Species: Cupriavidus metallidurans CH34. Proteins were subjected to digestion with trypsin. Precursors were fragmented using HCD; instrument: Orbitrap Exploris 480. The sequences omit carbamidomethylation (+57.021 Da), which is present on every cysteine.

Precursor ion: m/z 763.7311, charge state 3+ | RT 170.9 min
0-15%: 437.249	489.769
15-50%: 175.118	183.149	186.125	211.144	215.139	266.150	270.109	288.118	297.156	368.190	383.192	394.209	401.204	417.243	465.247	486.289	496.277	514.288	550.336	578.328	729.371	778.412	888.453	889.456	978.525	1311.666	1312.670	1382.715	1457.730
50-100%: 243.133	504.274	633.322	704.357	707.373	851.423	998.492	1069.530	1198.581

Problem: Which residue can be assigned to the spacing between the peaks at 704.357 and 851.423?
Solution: For a gap of 147.066, the match is phenylalanine (F), with residue mass 147.068.

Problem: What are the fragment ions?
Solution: y1 = 175.118 | int. LP-CO = 183.149 | int. LP = 211.144 | a2 = 215.139 | b2 = 243.133 | int. PPA = 266.150 | int. EGT-H2O = 270.109 | int. EGT = 288.118 | int. PAQ = 297.156 | int. PAQA = 368.190 | b4-H2O = 383.192 | int. PPAQ = 394.209 | b4 = 401.204 | y3 = 417.243 | int. PPAQA = 465.247 | a5 = 486.289 | b5-H2O = 496.277 | y4 = 504.274 | b5 = 514.288 | int. PPAQAL = 578.328 | y5 = 633.322 | y6 = 704.357 | y7 = 851.423 | y16++ = 888.453 | b10 = 978.525 | y8 = 998.492 | y9 = 1069.530 | y10 = 1198.581 | y11 = 1311.666 | y11 isotope = 1312.670 | y12 = 1382.715

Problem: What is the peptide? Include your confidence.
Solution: LEGTLPPAQALEAFFAESIER [99%]

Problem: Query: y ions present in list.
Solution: y1, y3, y4, y5, y6, y7, y8, y9, y10, y11, y12 and y16.